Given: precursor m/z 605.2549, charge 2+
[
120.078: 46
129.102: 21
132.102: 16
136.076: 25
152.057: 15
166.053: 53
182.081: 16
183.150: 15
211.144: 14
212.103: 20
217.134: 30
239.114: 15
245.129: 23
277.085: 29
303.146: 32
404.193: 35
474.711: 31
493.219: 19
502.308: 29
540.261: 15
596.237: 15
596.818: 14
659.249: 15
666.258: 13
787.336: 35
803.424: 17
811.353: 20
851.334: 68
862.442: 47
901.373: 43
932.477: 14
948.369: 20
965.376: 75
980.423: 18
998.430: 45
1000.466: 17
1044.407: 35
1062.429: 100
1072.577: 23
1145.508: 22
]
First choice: FPNGGAM[+15.9949]DTHF
Probability correct: 99%
Competing matches: none close
Chemical formula: C53H72N14O17S | Calculated mass: 1208.4921 Da | Explained intensity: 52% | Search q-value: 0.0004 | Protein: Small G protein signaling modulator 2 (SGSM2, O43147) | Residues: 871-881 | Organism: Homo sapiens | Measured neutral mass: 1208.495 Da | Order taken from the database: G4-A6, M7-D8
Peak assignments:
[
120.078: 46 "immonium F"
129.102: 21 "?"
132.102: 16 "?"
136.076: 25 "?"
152.057: 15 "?"
166.053: 53 "?"
182.081: 16 "?"
183.150: 15 "?"
211.144: 14 "?"
212.103: 20 "internal PN"
217.134: 30 "a2"
239.114: 15 "internal TH"
245.129: 23 "b2"
277.085: 29 "?"
303.146: 32 "y2"
404.193: 35 "y3"
474.711: 31 "?"
493.219: 19 "?"
502.308: 29 "?"
540.261: 15 "?"
596.237: 15 "prec-H2O++"
596.818: 14 "?"
659.249: 15 "?"
666.258: 13 "y5"
787.336: 35 "y8-CH4SO"
803.424: 17 "?"
811.353: 20 "?"
851.334: 68 "y8"
862.442: 47 "?"
901.373: 43 "?"
932.477: 14 "?"
948.369: 20 "?"
965.376: 75 "y9"
980.423: 18 "b10-CH4SO"
998.430: 45 "y10-CH4SO"
1000.466: 17 "?"
1044.407: 35 "b10"
1062.429: 100 "y10"
1072.577: 23 "?"
1145.508: 22 "?"
]

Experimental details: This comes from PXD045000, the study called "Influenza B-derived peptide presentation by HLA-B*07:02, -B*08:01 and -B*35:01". Sample: Homo sapiens. Sample details: strain: C1R.B*35:01; material: B-lymphoblastoid cells; genotype: transfected with HLA-B*35:01; treatment: uninfected; extract: HLA class I peptides immunopurified with W6/32 antibody; fraction: pool 9. Prep note: protease digestion skipped. Note that the instrument was Q Exactive.